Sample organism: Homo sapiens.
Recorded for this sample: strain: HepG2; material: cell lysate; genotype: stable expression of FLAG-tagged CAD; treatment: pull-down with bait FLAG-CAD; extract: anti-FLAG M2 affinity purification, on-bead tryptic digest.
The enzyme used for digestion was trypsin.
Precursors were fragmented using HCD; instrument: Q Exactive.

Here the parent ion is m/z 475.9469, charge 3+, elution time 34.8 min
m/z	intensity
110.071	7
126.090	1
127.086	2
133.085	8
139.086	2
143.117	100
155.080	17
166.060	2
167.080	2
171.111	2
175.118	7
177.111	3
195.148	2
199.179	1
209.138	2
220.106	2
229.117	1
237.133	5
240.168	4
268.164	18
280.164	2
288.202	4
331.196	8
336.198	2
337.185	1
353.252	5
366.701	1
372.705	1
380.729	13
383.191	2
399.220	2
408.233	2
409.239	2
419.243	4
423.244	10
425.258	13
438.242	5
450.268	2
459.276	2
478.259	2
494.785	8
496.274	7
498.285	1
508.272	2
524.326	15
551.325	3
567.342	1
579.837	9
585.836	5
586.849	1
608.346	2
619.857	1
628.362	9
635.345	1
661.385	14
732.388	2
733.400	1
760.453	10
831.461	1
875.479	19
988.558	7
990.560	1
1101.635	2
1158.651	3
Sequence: [Carbamidomethyl]-LPGLIDVHVHLR (prob. 0.85)
Modified residues: carbamidomethylation on the N-terminus; Molecular formula: C65H108N20O16; Theoretical neutral mass: 1424.8252 Da; Precursor mass error: -4.4 ppm; Explained intensity: 81%; Bond coverage: 11 of 11; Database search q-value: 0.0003; Protein match: Multifunctional protein CAD (CAD, P27708); Location: 1464-1475
Labelled peaks:
- imm H, 110.071
- internal-PG-CO, 127.086
- a1, 143.117
- internal-PG, 155.080
- b1, 171.111
- y1, 175.118
- internal-VH-CO, 209.138
- internal-ID, 229.117
- internal-VH, 237.133
- a2, 240.168
- b2, 268.164
- y2, 288.202
- y5^2, 331.196
- internal-VHV, 336.198
- y6^2, 380.729
- internal-GLID, 399.220
- y3-NH3, 408.233
- y11^3, 419.243
- y3, 425.258
- y7^2, 438.242
- y8^2, 494.785
- internal-PGLID, 496.274
- y4, 524.326
- y9^2, 551.325
- y10^2, 579.837
- y11^2, 628.362
- y5, 661.385
- y6, 760.453
- y7, 875.479
- y8, 988.558
- y9, 1101.635